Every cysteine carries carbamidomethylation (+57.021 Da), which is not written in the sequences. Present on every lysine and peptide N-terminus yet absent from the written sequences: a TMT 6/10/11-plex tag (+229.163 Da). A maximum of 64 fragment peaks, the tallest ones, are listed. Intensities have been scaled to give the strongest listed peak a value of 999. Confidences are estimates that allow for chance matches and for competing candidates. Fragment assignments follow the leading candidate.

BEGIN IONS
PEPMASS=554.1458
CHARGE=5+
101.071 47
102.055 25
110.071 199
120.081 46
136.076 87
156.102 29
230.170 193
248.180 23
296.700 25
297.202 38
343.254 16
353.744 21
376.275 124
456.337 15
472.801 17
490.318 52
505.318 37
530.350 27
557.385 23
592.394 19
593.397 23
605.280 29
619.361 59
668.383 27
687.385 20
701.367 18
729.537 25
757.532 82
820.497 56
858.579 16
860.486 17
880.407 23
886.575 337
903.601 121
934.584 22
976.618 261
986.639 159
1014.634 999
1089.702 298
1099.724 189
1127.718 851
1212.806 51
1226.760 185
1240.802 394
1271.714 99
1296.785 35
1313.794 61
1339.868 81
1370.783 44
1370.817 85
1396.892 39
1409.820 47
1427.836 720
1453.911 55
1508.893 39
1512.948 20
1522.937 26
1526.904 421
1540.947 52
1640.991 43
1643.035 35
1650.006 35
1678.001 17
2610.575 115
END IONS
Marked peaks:
- y1, 376.275
- y2, 490.318
- y3, 619.361
- y4, 976.618
- y5, 1089.702
- y6, 1226.760
- y7, 1313.794
- y8, 1370.817
- y9, 1427.836
- y10, 1526.904
- y11 2+, 820.497
- b3, 757.532
- b4, 886.575
- b5, 1014.634
- b6, 1127.718
- b7, 1240.802
- b8, 1339.868
- b9, 1396.892
- b10, 1453.911
- b11, 1540.947
- b12, 1678.001
- y9-H2O, 1409.820
- y10-H2O, 1508.893
- b11-H2O, 1522.937
- a3, 729.537
- a4, 858.579
- a5, 986.639
- a6, 1099.724
- a7, 1212.806
- a11, 1512.948
- a12, 1650.006
- Q immonium, 101.071
- E immonium, 102.055
- H immonium, 110.071
- tag ion, 230.170
Best candidate: KGLEQLLVGGSHLKENK, secure, 99%
Modifications: only the fixed ones; Matched intensity: 85%; Backbone bonds with an ion: 14 of 16; Protein: Collagen alpha-1(VI) chain (COL6A1, P12109); Location: 135-151; Organism: Homo sapiens; Measured neutral mass: 2765.693 Da; Residues whose order the peaks leave open: K1-L3

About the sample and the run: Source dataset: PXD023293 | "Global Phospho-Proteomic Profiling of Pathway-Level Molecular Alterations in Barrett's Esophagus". Taxonomy: Homo sapiens. Sample conditions: material: esophageal biopsy; multiplexed: Barrett's esophagus, paired adjacent normal and non-Barrett's control biopsies. The peptides come from proteins digested with trypsin. Tandem mass spectra were obtained on Q Exactive HF-X. The peak lists were processed by MaxQuant, which moves fragments of known charge to their 1+ m/z.